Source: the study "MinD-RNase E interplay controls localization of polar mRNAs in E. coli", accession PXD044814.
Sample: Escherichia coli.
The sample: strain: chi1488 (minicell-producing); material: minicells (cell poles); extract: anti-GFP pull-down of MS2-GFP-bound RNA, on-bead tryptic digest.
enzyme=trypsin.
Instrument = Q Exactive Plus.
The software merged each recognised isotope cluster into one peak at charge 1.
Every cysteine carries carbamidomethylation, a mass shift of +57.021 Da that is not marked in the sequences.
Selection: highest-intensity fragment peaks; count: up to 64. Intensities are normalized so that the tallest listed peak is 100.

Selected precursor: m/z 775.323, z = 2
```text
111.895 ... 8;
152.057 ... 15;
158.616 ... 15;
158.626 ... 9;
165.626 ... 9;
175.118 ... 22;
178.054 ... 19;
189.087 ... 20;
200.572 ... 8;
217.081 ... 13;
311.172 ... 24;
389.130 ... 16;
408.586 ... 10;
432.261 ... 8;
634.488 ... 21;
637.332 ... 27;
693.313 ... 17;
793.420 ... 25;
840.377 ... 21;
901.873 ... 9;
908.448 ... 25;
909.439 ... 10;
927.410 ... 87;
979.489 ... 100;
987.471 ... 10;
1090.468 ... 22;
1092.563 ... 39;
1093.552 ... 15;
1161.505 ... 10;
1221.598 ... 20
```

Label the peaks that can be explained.
175.12 = y1 +R | 693.31 = y5 | 840.38 = y6 +F | 927.41 = y7 +S | 1090.47 = y8 +Y | 1161.51 = y9 +A | 217.08 = b2 +DT | 389.13 = b4 +GD | 189.09 = a2

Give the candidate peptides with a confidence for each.
- DTGDAYSFNWSMR (99%)

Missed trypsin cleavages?
None present.

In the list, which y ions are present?
y1, y5, y6, y7, y8 and y9.

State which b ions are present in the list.
b2 and b4.

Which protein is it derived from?
Pyrimidine/purine nucleotide 5'-monophosphate nucleosidase (ppnN, P0ADS0), residues 342 to 354.